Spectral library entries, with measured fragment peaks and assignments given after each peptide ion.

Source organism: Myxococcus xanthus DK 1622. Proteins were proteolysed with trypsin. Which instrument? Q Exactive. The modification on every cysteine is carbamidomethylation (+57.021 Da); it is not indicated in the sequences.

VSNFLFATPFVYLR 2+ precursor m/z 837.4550
120.081|32 [imm F]
129.103|10
136.076|13 [imm Y]
175.119|27 [y1]
201.087|5
202.082|11 [int. SN]
227.175|5
233.165|12 [int. FL-CO]
234.123|13
261.160|12 [int. FL]
283.140|16 [b3-H2O]
301.152|22 [b3]
314.171|16
349.151|28 [int. SNF]
375.204|12 [int. NFL]
417.213|5 [int. FATP]
420.225|16 [a4]
427.256|4
434.239|4 [y3-NH3]
448.219|15 [b4]
451.266|5 [y3]
462.235|10 [int. SNFL]
516.281|12
556.319|5
794.454|46 [y6]
846.468|11
851.470|4
895.505|36 [y7]
959.545|5
966.539|64 [y8]
1069.609|4
1087.606|5
1088.623|4
1095.597|5 [y9-H2O]
1113.609|100 [y9]
1132.631|13
1133.645|25
1134.635|9
1226.690|38 [y10]
1373.753|9 [y11]
ID confidence: firm

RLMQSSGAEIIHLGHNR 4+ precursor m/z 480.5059
157.134|21
158.093|17 [y1-NH3]
169.134|16
175.119|48 [y1]
185.129|15
197.129|17
201.087|15 [int. AE]
215.139|14
251.151|23 [int. IH]
258.108|32 [int. GAE]
270.192|44 [b2]
299.660|21 [b5-H2O²⁺]
326.172|17
367.196|56 [y6²⁺]
371.192|17 [int. GAEI]
373.237|29 [a3]
401.233|100 [b3]
418.260|48
423.740|24 [y7²⁺]
431.210|61
483.242|82 [y4]
501.297|17 [a4]
529.292|58 [b4]
544.802|28 [y9²⁺]
545.311|16
580.320|22 [y10²⁺]
596.326|75 [y5]
598.315|29 [b5-H2O]
608.831|51 [y11²⁺]
616.323|21 [b5]
626.852|18
635.320|16
652.347|21 [y12²⁺]
675.356|19
704.357|21
733.385|89 [y6]
760.378|14 [b7]
764.362|15
774.420|15
846.469|44 [y7]
ID confidence: firm